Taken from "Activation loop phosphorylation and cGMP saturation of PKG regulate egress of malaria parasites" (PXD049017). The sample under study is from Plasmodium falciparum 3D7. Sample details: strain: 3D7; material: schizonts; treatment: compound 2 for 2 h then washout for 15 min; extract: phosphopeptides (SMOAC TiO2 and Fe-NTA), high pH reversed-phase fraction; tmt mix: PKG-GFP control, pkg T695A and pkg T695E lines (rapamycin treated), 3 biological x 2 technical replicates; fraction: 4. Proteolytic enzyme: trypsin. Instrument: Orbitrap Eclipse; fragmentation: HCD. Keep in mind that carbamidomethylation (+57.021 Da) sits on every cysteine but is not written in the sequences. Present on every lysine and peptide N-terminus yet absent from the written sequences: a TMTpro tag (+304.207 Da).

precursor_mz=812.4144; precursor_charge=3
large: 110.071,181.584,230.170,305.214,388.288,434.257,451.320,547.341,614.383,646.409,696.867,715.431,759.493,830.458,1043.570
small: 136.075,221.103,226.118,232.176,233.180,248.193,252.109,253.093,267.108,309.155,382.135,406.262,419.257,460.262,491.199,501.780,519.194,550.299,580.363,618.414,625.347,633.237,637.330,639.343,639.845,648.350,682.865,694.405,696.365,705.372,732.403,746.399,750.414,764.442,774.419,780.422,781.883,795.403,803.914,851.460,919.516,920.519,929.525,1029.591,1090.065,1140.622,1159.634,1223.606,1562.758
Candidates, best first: {"NMSLTQENIT[+79.9663]PQNEK": 0.90}
Chemical formula: C87[13C]14H170N23[15N]4O37PS
Monoisotopic mass: 2434.2060 Da
Precursor mass error: +6.3 ppm
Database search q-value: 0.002
Taxon: Plasmodium falciparum
Observed mass: 2434.221 Da
Order taken from the database: Q6-T10, P11-Q12
Explained peaks:
305.21  tag ion
419.26  b1
451.32  y1
460.26  y5++
501.78  y6-H3PO4++
550.30  b2
580.36  y2
637.33  b3
694.41  y3
732.40  b4-H2O
750.41  b4
851.46  b5
919.52  y5
920.52  y5 13C